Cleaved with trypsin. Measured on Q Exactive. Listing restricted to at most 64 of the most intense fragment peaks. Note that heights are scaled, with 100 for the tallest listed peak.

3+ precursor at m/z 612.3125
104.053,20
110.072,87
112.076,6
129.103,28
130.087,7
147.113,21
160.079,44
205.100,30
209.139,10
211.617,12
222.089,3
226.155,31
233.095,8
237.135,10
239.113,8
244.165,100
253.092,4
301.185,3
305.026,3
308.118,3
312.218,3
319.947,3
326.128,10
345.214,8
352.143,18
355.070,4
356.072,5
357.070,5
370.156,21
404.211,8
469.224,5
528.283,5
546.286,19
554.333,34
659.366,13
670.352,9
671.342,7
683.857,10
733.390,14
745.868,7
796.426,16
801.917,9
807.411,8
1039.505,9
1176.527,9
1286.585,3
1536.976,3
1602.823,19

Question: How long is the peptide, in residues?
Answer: Its length is 16 residues.

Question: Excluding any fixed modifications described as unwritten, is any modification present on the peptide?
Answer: No, none.

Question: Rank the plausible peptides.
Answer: MTHVLRGEDHISNTPK
Match probability: 0.99

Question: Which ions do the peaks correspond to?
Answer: 104.053 is M immonium, 110.072 is H immonium, 129.103 is y1-18, 130.087 is y1-17, 147.113 is y1, 205.100 is a2, 209.139 is int. HV-28, 226.155 is y2-18, 233.095 is b2, 237.135 is int. HV, 239.113 is int. TH, 244.165 is y2, 253.092 is int. DH, 345.214 is y3, 352.143 is b3-18, 370.156 is b3, 469.224 is b4, 528.283 is y5-18, 546.286 is y5, 659.366 is y6, 683.857 is y12^2+, 733.390 is y13^2+, 745.868 is b13^2+, 796.426 is y7, 801.917 is y14^2+, 1039.505 is b9, 1602.823 is y14

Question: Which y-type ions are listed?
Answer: y1, y2, y3, y5, y6, y7, y12, y13 and y14.